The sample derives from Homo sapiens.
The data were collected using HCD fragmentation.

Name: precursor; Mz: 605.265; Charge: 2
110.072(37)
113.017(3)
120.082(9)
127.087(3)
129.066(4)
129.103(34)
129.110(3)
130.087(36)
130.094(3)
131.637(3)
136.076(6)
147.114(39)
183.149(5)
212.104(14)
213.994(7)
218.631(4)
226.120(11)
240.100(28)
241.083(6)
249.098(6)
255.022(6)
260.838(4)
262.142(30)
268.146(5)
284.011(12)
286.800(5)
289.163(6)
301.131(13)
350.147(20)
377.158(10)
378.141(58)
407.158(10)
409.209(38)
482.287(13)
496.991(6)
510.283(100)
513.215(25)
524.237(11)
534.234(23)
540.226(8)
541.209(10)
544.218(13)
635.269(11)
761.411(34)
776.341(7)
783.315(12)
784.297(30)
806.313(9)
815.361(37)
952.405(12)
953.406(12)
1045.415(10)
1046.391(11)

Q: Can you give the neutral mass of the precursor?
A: 1208.515 Da, which is the difference m/z − 1.00728 multiplied by 2.

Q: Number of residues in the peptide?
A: It contains 9 residues.

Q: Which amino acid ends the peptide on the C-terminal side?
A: It is lysine (K).

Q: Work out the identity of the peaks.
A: 147.11 y1 | 262.14 y2 | 409.21 y3 | 524.24 y4 | 815.36 y6 | 952.41 y7 | 129.10 y1-H2O | 130.09 y1-NH3 | 635.27 y5-NH3 | 240.10 b2-H2O | 241.08 b2-NH3 | 377.16 b3-H2O | 378.14 b3-NH3 | 540.23 b4-H2O | 541.21 b4-NH3 | 783.32 b6-H2O | 784.30 b6-NH3 | 1045.42 b8-H2O | 1046.39 b8-NH3 | 301.13 HY internal | 407.16 YQD internal | 544.22 HYQD internal | 110.07 immonium H | 120.08 immonium F | 136.08 immonium Y | 953.41 y7 isotope

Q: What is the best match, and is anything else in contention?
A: QEHYQDFDK
Confidence: 99%

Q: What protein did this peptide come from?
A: Cytochrome P450 1A2 (CYP1A2, P05177), residues 269 to 277.

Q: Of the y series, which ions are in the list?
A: y1, y2, y3, y4, y6 and y7.

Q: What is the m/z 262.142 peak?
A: m/z 262.142 = y2; the last 2 residues (DK), charge 1+.